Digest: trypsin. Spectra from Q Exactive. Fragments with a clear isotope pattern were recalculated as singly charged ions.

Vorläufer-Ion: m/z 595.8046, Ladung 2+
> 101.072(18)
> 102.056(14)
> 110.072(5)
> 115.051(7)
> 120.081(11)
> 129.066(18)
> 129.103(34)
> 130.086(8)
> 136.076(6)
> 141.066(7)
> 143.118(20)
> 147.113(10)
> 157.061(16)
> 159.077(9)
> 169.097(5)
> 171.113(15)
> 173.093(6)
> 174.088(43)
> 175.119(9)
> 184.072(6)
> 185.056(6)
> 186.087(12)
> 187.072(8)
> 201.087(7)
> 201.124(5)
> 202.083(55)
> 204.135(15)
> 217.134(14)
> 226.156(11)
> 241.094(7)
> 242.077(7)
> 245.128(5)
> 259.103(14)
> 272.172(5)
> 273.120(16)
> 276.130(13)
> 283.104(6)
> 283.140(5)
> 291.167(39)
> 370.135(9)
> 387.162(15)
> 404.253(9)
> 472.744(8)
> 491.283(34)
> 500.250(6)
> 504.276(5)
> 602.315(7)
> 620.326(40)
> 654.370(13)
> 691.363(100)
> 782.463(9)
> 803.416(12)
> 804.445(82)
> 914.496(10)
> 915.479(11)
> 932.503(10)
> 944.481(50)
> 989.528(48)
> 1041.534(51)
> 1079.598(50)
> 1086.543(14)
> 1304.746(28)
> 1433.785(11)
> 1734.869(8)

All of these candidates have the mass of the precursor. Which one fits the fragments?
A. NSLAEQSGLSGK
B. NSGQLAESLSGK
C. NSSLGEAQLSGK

Result: B, NSGQLAESLSGK.

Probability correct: 99%
Peak annotations: 147.113 (y1), 204.135 (y2), 291.167 (y3), 404.253 (y4), 491.283 (y5), 620.326 (y6), 691.363 (y7), 804.445 (y8), 932.503 (y9), 989.528 (y10), 202.083 (b2), 259.103 (b3), 387.162 (b4), 500.250 (b5), 129.103 (y1-H2O), 130.086 (y1-NH3), 602.315 (y6-H2O), 914.496 (y9-H2O), 915.479 (y9-NH3), 184.072 (b2-H2O), 185.056 (b2-NH3), 241.094 (b3-H2O), 242.077 (b3-NH3), 370.135 (b4-NH3), 174.088 (a2), 173.093 (internal AE-CO), 186.087 (internal GQ), 201.087 (internal AE), 201.124 (internal SL), 273.120 (internal SGQ), 101.072 (imm(Q)), 102.056 (imm(E))